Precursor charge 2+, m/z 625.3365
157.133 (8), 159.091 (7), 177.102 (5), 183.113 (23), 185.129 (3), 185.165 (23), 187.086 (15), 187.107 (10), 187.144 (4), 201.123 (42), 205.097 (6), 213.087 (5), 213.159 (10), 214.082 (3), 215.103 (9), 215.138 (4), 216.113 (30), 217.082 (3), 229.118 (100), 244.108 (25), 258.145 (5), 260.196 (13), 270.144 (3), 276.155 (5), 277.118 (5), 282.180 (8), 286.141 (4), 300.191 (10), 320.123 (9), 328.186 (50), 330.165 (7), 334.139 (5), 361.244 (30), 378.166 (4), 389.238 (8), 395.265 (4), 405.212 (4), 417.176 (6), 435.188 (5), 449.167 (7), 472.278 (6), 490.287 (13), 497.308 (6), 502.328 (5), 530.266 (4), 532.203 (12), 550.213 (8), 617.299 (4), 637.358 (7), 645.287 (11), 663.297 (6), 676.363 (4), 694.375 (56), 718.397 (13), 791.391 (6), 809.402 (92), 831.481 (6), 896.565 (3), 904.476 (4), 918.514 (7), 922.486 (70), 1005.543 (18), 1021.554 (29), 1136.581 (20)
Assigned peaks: y2 +LK (260.196) | y3 +T (361.244) | y4 +E (490.287) | y5 +F (637.358) | y6 +G (694.375) | y7 +D (809.402) | y8 +L (922.486) | y9 +V (1021.554) | y10 +D (1136.581) | b2 +LD (229.118) | b3 +V (328.186) | y4-H2O (472.278) | y6-H2O (676.363) | y7-H2O (791.391) | y8-H2O (904.476) | a2 (201.123) | a3 (300.191) | int. GF-CO (177.102) | int. VL-CO (185.165) | int. DV-CO (187.107) | int. TL-CO (187.144) | int. GF (205.097) | int. VL (213.159) | int. DV (215.103) | int. TL (215.138) | int. FE (277.118) | int. LDG (286.141) | int. DGF (320.123) | int. GFE (334.139) | int. FET (378.166) | int. GFET (435.188) | int. DGFE (449.167)
Proposed sequence: LDVLDGFETLK
Confidence: near certain, 99%
Elemental formula: C57H92N12O19; Calculated monoisotopic mass: 1248.6602 Da; Precursor mass error: -1.4 ppm; Intensity explained: 70%; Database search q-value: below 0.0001; Neutral mass: 1248.658 Da

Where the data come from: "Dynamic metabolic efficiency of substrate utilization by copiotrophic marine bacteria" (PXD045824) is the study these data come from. Species listed for the study: Alteromonas macleodii and Ruegeria pomeroyi DSS-3. The proteins had been digested by trypsin. Recorded on Orbitrap Fusion.